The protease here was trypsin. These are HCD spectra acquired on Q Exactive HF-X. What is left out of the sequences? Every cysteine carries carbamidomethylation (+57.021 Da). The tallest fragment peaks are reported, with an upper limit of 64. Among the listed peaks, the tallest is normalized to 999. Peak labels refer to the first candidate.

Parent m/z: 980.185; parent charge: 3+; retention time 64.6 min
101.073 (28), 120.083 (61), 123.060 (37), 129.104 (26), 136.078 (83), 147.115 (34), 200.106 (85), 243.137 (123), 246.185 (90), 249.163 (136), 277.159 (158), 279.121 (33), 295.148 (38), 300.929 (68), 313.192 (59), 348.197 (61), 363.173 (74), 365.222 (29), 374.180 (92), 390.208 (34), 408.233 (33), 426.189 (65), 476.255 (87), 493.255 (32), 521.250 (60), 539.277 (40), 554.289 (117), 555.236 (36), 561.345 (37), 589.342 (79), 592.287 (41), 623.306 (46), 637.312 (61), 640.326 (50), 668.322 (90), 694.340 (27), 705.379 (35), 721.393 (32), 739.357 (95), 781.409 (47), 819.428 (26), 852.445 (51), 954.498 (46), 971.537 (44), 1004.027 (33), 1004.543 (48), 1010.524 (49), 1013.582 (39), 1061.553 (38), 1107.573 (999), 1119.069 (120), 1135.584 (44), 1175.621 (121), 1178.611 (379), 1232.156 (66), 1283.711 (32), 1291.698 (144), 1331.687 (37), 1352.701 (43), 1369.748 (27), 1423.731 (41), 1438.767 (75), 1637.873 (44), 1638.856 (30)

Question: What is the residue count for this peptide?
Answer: A total of 27 residues.

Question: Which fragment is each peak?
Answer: 1107.573 y9 | 277.159 b2 | 249.163 a2 | 243.137 internal IE | 1175.621 y22++ | 1119.069 y21++ | 554.289 y9++ | 246.185 y2 | 668.322 y12-NH3++ | 476.255 b4 | 200.106 internal AQ | 136.078 immonium Y | 589.342 b5 | 363.173 internal YAQ | 1232.156 y23++ | 348.197 b3 | 120.083 immonium F | 313.192 internal AQL | 954.498 y18++ | 623.306 y5 | 1637.873 y15 | 1352.701 y12 | 1423.731 y13 | 1061.553 y20++ | 561.345 a5 | 1331.687 y25++ | 147.115 y1 | 1004.027 y19++ | 101.073 immonium Q | 129.104 y1-H2O | 819.428 y15++

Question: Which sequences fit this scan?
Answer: IYAQLIDDVNGVTLASASNIEKDFDVK
P(correct): 0.99
Also possible: -

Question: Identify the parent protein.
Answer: Large ribosomal subunit protein uL18 (rplR, A0A1D2LJI8, Brochothrix thermosphacta), residues 40 to 66.

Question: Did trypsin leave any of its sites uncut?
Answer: 1, C-terminal to K22.

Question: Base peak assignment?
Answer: Peak at m/z 1107.573, assigned y9: the last 9 residues (NIEKDFDVK), charge 1+.